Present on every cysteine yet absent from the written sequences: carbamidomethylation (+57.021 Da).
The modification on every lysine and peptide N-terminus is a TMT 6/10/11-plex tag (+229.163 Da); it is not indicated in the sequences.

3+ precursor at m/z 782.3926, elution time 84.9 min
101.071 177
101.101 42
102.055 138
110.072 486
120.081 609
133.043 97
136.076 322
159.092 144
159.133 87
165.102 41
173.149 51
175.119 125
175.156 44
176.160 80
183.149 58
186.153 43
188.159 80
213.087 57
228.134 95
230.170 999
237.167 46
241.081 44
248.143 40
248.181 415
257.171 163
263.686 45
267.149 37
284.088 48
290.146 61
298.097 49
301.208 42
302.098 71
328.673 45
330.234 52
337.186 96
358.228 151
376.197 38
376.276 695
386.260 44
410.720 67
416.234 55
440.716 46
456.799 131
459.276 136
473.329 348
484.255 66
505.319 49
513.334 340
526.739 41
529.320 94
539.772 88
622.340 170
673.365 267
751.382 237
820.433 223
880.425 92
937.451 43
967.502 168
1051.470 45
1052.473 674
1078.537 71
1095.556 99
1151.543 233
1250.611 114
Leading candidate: QTYEEGDVVQFFCHK (0.99)
Mods: only the fixed ones
Formula: C100[13C]8H159N23[15N]2O31S
Theoretical neutral mass: 2344.1564 Da
Mass error: -0.2 ppm
Explained intensity: 75%
Bond coverage: 14 of 14
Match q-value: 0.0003
Protein match: Coagulation factor XIII B chain (F13B, Q2TBQ1)
Residues: 229-243
Taxon: Bos taurus
Measured neutral mass: 2344.156 Da
Stretches of unproven order: none
Explained peaks: 230.170 is tag ion | 376.276 is y1 | 1052.473 is b7 | 120.081 is F immonium | 110.072 is H immonium | 513.334 is y2 | 136.076 is Y immonium | 673.365 is y3 | 751.382 is b4 | 1151.543 is b8 | 820.433 is y4 | 101.071 is Q immonium | 622.340 is b3 | 967.502 is y5 | 257.171 is y2++ | 358.228 is b1 | 102.055 is E immonium | 459.276 is b2 | 1250.611 is b9 | 1095.556 is y6 | 133.043 is C(cam) immonium | 337.186 is y3++ | 228.134 is int. VQ | 880.425 is b5 | 539.772 is y6-NH3++ | 1078.537 is y6-NH3 | 302.098 is int. EGD | 410.720 is y4++ | 484.255 is y5++ | 330.234 is a1 | 298.097 is int. CH | 284.088 is int. EGD-H2O | 328.673 is y3-NH3++ | 937.451 is b6

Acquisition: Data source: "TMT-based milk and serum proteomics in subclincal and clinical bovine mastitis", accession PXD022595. Organism: Bos taurus. Sample details: material: serum. Cleaved with trypsin. The mass spectrometer was Q Exactive.